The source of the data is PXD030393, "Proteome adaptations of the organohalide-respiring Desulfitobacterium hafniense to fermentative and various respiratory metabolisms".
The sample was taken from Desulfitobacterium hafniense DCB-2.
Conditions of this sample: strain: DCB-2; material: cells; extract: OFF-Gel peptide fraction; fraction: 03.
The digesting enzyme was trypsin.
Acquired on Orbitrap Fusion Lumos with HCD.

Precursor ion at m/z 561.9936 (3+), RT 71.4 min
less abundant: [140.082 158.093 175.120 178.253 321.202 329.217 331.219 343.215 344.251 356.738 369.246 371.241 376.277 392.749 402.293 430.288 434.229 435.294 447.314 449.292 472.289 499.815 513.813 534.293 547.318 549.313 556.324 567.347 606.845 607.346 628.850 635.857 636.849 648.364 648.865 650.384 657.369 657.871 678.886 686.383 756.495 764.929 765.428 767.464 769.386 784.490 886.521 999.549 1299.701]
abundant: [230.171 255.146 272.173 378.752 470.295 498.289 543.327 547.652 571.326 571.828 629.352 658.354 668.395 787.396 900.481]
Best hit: [+229.1629]-RPTTVLEDATVPR
Chance of being right: 0.99
PTMs: a TMT 6/10/11-plex tag on the N-terminus
Calculated monoisotopic mass: 1682.9518 Da
Mass error: +4.2 ppm
Share of listed intensity explained: 60%
Backbone bonds with an ion: 9 of 12
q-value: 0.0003
Protein match: FAD linked oxidase domain protein (Dhaf_4518, B8FWM1)
Protein positions: 335-347
Protein's organism: Desulfitobacterium hafniense
Identified fragments: 543.327 y_5, 571.828 b_8++ M+1, 571.326 b_8++, 255.146 y_2-NH3, 787.396 y_7, 658.354 y_6, 900.481 y_8, 272.173 y_2, 230.171 intact tag, 668.395 b_4-NH3, 648.865 b_10-H2O++ M+1, 175.120 y_1, 607.346 b_9++ M+1, 767.464 b_5-NH3, 449.292 b_6++, 606.845 b_9++, 472.289 y_4, 648.364 b_10-H2O++, 513.813 b_7++, 392.749 b_5++, 657.871 b_10++ M+1, 784.490 b_5, 756.495 a_5, 657.369 b_10++, 343.215 b_4++, 371.241 y_3, 158.093 y_1-NH3, 999.549 y_9, 567.347 b_3-NH3, 769.386 y_7-H2O